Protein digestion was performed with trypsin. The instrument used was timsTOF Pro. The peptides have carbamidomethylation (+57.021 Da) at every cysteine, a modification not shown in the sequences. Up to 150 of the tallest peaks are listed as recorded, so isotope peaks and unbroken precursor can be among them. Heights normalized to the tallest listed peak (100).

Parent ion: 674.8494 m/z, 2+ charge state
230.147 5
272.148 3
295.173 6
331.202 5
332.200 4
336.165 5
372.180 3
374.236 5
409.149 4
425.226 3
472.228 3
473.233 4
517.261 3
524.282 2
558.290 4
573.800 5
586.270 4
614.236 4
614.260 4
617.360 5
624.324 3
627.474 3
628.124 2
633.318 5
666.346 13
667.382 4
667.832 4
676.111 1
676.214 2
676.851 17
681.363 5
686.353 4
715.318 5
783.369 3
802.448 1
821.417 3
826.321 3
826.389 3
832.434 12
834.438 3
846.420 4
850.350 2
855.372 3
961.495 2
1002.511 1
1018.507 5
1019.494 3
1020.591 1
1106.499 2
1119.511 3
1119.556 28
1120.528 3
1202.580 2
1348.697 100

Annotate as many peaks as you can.
y3 +NIK 374.236, y7 832.434, y8 +E 961.495, y9 +G 1018.507, y10 +T 1119.556, y11 2+ +K 624.324, b2 +TK 230.147, b3 +T 331.202, b5 +GE 517.261, b8 +SIE 846.420, b11 +ENI 1202.580, prec-NH3 2+ 666.346, prec 1348.697

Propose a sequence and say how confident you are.
TKTGESIEENIK [0.99]

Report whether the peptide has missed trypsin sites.
No cut occurred after K2, so the count is 1.

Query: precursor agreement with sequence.
The expected m/z is 674.8514, making the error -2.9 ppm.

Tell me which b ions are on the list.
b2, b3, b5, b8 and b11.

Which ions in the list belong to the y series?
y3, y7, y8, y9, y10 and y11.